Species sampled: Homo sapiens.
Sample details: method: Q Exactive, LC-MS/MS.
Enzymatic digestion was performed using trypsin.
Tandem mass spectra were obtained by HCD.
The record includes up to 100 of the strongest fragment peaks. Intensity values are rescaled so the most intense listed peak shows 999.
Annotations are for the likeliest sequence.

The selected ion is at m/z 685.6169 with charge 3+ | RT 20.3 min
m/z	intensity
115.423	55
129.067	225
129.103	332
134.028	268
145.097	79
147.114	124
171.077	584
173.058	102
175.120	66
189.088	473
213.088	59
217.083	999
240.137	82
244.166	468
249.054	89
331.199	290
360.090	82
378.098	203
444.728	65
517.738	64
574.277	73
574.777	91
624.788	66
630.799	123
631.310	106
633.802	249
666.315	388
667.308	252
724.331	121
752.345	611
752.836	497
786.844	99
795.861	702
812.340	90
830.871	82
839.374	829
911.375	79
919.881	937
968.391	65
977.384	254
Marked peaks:
m/z 147.114: y1+ +K
m/z 244.166: y2+ +P
m/z 331.199: y3+ +S
m/z 631.310: y6+ +NAD
m/z 630.799: y12++
m/z 666.315: y13++ +A
m/z 752.345: y15++ +GD
m/z 795.861: y16++ +S
m/z 839.374: y17++ +S
m/z 217.083: b2+ +TD
m/z 129.103: y1-H2O+
m/z 786.844: y16-H2O++
m/z 830.871: y17-NH3++
m/z 968.391: y19-NH3++
m/z 189.088: a2+
m/z 173.058: GD internal
Top hit: TDC(+57.02)SSGDASRPSSDNADSPK at M+1
P(correct): 80%
Next best: TDC(+57.02)SSGDASRPSSDN(+0.98)ADSPK (prob. 5%)
Protein: Rho guanine nucleotide exchange factor 12 (ARHGEF12, Q9NZN5)
Location: 292-311
Organism: Homo sapiens
Neutral mass: 2053.829 Da (M+1 peak)